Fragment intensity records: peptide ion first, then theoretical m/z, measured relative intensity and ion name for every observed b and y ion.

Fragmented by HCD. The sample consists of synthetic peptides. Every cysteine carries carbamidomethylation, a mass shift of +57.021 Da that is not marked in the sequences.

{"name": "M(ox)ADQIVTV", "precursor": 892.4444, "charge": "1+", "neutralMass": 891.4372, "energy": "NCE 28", "peaks": [[219.080, 210, "b2"], [219.134, 40, "y2"], [334.107, 210, "b3"], [462.165, 999, "b4"], [559.345, 20, "y5"], [575.249, 939, "b5"], [674.318, 360, "b6"], [775.365, 120, "b7"]]}

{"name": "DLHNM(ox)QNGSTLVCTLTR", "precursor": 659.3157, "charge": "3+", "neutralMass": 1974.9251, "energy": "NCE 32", "peaks": [[175.119, 110, "y1"], [229.118, 20, "b2"], [276.167, 60, "y2"], [325.668, 50, "y5++"], [366.177, 30, "b3"], [375.202, 50, "y6++"], [389.251, 60, "y3"], [435.182, 30, "b7++"], [463.693, 150, "b8++"], [480.220, 20, "b4"], [490.298, 220, "y4"], [627.255, 20, "b5"], [650.329, 999, "y5"], [749.397, 669, "y6"], [755.314, 70, "b6"], [862.482, 230, "y7"], [869.357, 20, "b7"], [926.378, 110, "b8"], [963.529, 170, "y8"], [1013.411, 30, "b9"], [1050.561, 20, "y9"], [1107.583, 20, "y10"], [1114.458, 90, "b10"]]}

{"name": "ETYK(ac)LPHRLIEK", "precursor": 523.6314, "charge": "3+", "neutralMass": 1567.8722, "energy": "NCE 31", "peaks": [[147.113, 100, "y1"], [231.098, 30, "b2"], [276.155, 70, "y2"], [329.716, 30, "y5++"], [389.239, 40, "y3"], [398.245, 160, "y6++"], [446.772, 999, "y7++"], [502.324, 20, "y4"], [503.314, 579, "y8++"], [588.367, 549, "y9++"], [647.369, 10, "b10++"], [658.425, 50, "y5"], [669.898, 450, "y10++"], [711.891, 20, "b11++"], [720.422, 70, "y11++"], [795.484, 70, "y6"], [892.536, 260, "y7"], [1005.620, 40, "y8"]]}

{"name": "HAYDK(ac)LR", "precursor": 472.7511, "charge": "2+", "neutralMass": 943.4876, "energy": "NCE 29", "peaks": [[175.119, 130, "y1"], [209.103, 689, "b2"], [288.203, 20, "y2"], [372.167, 20, "b3"], [458.309, 220, "y3"], [487.194, 60, "b4"], [573.336, 150, "y4"], [657.299, 50, "b5"], [736.399, 949, "y5"], [770.383, 20, "b6"], [807.436, 999, "y6"]]}